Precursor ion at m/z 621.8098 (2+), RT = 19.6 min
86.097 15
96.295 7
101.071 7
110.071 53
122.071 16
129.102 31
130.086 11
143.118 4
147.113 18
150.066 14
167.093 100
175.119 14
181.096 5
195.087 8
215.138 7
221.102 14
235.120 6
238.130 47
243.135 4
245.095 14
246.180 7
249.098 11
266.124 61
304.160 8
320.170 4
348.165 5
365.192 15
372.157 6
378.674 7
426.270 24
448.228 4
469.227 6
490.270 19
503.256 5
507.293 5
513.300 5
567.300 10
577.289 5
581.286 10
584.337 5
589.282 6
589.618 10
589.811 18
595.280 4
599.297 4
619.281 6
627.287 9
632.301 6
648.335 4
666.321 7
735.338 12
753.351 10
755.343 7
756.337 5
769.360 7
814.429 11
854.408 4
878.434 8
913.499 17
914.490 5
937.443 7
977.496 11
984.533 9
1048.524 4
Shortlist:
#1 H[Carbamidomethyl]AVTEASPM[Oxidation]VK (toss-up)
#2 [Carbamidomethyl]-HAVTEASPM[Oxidation]VK (toss-up)
These differ only in where the modification sits.
Identified fragments, assuming the first: 110.07 imm. H | 129.10 y1-H2O | 130.09 y1-NH3 | 147.11 y1 | 167.09 a1 | 238.13 a2 | 245.10 internal PM[Oxidation] | 246.18 y2 | 266.12 b2 | 365.19 b3 | 426.27 y4-CH4SO | 448.23 b4-H2O | 490.27 y4 | 513.30 y5-CH4SO | 584.34 y6-CH4SO | 589.81 precursor-CH4SO++ | 595.28 b5 | 648.34 y6 | 666.32 b6 | 735.34 b7-H2O | 753.35 b7 | 814.43 y8-CH4SO | 878.43 y8 | 913.50 y9-CH4SO | 977.50 y9 | 984.53 y10-CH4SO | 1048.52 y10

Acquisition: The origin of the sample is Escherichia coli. The protease here was trypsin. Instrument: Q Exactive; fragmentation: HCD.